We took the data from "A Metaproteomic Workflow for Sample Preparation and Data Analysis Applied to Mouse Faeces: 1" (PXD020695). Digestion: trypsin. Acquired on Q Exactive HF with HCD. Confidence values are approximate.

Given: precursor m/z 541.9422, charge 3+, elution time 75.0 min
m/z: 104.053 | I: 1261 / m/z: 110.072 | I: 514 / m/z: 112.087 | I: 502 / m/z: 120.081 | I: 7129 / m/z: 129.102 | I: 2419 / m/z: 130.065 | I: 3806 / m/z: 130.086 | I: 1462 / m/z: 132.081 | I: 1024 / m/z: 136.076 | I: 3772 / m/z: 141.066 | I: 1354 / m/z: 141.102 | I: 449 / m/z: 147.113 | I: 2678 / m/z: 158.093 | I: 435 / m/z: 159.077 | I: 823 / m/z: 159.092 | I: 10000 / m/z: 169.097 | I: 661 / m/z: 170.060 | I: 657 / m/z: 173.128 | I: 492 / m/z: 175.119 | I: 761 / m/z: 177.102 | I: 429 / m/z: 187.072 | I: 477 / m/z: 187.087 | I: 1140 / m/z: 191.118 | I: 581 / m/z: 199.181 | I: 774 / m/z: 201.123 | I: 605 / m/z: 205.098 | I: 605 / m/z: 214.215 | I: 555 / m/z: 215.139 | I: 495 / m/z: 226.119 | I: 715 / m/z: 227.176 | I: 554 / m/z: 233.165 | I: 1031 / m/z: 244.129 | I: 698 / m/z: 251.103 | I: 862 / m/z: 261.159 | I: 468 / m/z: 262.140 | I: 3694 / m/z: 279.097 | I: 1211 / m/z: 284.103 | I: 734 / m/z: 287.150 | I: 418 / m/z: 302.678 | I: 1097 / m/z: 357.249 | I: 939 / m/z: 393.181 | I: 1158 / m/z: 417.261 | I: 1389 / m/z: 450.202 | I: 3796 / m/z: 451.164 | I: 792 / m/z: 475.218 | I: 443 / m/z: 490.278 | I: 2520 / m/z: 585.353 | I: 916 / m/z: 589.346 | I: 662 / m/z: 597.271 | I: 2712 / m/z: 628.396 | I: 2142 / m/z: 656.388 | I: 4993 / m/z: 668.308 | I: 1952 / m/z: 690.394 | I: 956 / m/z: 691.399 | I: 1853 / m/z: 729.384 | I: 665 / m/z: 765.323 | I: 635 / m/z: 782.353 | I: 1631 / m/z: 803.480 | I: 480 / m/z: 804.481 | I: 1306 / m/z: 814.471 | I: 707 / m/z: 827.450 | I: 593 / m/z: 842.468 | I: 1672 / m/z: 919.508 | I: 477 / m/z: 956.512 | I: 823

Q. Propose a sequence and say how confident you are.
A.
- IFRPAAWNAFGMDK (prob. 99%)

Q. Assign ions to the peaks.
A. 147.113 y1 | 262.140 y2 | 393.181 y3 | 450.202 y4 | 597.271 y5 | 668.308 y6 | 782.353 y7 | 261.159 b2 | 417.261 b3 | 585.353 b5 | 656.388 b6 | 842.468 b7 | 956.512 b8 | 129.102 y1-H2O | 130.086 y1-NH3 | 244.129 y2-H2O | 765.323 y7-NH3 | 233.165 a2 | 628.396 a6 | 814.471 a7 | 141.102 int PA-CO | 169.097 int PA | 177.102 int FG-CO | 205.098 int FG | 451.164 int FGMD | 104.053 immonium M | 112.087 immonium R-NH3 | 120.081 immonium F | 159.092 immonium W

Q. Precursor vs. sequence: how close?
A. The calculated m/z is 541.9415, so the error is +1.2 ppm.

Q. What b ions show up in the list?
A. b2, b3, b5, b6, b7 and b8.